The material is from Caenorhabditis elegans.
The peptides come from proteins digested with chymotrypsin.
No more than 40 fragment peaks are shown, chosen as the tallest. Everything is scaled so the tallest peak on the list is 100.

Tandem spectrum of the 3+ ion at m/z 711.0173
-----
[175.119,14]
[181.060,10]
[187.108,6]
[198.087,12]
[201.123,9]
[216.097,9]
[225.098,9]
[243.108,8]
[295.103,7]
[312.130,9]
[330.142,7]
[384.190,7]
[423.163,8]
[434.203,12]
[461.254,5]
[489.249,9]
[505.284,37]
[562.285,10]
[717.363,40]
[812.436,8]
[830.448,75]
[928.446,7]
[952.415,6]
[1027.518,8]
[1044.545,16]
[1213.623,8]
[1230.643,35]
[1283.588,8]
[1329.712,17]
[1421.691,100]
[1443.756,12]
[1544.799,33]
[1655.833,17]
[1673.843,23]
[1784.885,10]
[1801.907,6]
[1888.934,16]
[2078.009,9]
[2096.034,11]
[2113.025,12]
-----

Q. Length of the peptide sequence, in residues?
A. Its length is 19 residues.

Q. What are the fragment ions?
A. 175.119 [y1]; 505.284 [y4]; 717.363 [y6]; 830.448 [y7]; 1044.545 [y9]; 1230.643 [y11]; 1329.712 [y12]; 1443.756 [y13]; 1544.799 [y14]; 1673.843 [y15]; 1801.907 [y16]; 1888.934 [y17]; 243.108 [b2]; 330.142 [b3]; 812.436 [y7-H2O]; 928.446 [y8-NH3]; 1027.518 [y9-NH3]; 1213.623 [y11-NH3]; 1655.833 [y15-H2O]; 1784.885 [y16-NH3]; 225.098 [b2-H2O]; 312.130 [b3-H2O]; 1283.588 [b12-H2O]; 187.108 [VS internal]; 198.087 [SQ-H2O internal]; 216.097 [SQ internal]

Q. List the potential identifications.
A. QNSQETNVSVVDIPDSSRR
Posterior probability: 0.99